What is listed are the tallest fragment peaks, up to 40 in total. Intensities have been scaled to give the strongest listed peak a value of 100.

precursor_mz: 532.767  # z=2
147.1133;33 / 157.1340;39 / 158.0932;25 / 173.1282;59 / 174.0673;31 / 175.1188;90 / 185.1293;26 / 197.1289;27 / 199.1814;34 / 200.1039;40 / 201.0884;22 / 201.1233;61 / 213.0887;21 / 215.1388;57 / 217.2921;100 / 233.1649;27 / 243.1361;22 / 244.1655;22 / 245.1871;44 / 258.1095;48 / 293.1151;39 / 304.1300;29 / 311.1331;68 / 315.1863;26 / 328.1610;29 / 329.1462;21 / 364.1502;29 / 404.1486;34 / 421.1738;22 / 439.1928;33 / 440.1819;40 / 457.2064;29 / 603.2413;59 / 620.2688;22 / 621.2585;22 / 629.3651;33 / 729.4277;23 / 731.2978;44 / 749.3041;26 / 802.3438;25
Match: QAQEYEALL
Match probability: 0.99
Next best: none
Modifications: none
Formula: C47H73N11O17
Cleavages seen: 5 of 8
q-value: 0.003
Source protein: Keratin, type I cytoskeletal 18 (KRT18, P05783)
Measured neutral mass: 1063.519 Da
Termini: one end was not made by the enzyme
Stretches of unproven order: Q1-A2, E6-A7
Assigned peaks:
y2: 245.1871
b2: 200.1039
b3: 328.1610
b4: 457.2064
b5: 620.2688
b3-NH3: 311.1331
b4-H2O: 439.1928
b4-NH3: 440.1819
b5-NH3: 603.2413
b6-H2O: 731.2978
b7-H2O: 802.3438
AQE internal: 329.1462
YEA internal: 364.1502
QEY internal: 421.1738

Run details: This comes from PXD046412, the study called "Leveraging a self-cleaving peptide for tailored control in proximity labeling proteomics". Origin (species): Homo sapiens. Sample details: material: cells; extract: streptavidin pull-down of biotinylated proteins. Protease: trypsin. Data were collected on Q Exactive HF. Fragments with a clear isotope pattern were recalculated as singly charged ions.